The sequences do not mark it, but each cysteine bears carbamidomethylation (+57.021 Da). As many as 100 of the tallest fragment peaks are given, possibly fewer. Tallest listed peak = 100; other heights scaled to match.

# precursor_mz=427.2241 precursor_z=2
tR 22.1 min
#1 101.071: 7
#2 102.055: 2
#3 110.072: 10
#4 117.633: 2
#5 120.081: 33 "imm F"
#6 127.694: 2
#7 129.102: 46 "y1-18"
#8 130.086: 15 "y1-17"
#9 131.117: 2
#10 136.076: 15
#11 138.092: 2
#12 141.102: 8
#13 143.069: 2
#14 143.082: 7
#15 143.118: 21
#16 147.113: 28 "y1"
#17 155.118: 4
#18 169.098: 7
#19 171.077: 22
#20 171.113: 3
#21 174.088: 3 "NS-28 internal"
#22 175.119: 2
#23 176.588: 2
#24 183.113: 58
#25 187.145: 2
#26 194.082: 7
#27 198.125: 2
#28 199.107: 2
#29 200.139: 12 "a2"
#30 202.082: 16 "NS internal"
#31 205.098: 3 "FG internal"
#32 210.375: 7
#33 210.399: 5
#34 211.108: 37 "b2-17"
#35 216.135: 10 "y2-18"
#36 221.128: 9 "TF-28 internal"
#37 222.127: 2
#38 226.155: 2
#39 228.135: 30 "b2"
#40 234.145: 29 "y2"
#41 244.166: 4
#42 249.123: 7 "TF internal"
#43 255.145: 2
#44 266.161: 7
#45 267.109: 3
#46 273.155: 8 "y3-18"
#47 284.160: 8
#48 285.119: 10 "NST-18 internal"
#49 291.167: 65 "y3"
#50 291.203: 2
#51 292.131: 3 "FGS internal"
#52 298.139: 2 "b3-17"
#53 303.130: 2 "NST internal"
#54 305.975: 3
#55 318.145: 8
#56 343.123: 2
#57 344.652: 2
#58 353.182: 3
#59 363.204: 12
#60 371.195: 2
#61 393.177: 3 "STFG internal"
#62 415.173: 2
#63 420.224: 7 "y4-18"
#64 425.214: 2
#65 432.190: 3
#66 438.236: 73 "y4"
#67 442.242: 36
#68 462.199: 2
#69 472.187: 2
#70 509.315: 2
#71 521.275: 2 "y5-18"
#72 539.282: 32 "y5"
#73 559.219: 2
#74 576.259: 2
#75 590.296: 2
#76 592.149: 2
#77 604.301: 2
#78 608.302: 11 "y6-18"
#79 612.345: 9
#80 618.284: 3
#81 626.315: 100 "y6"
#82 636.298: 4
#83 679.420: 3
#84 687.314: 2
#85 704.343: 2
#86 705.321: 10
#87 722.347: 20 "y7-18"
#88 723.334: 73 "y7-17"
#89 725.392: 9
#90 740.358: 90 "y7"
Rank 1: LNSTFGSK
How sure: 99%
Also possible: nothing close
Modified residues: none
Molecular formula: C37H60N10O13
Calculated monoisotopic mass: 852.4341 Da
Intensity explained: 68%
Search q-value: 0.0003
Taxon: Clostridioides difficile
Residues whose order the peaks leave open: none

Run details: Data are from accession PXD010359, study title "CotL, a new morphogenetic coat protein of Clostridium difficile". Sample source (organism): Clostridioides difficile 630. Recorded for this sample: strain: 630; material: spores; extract: total spore proteins, urea 8 M. Digestion enzyme: trypsin. The spectra come from Q Exactive HF, and fragmentation was by HCD.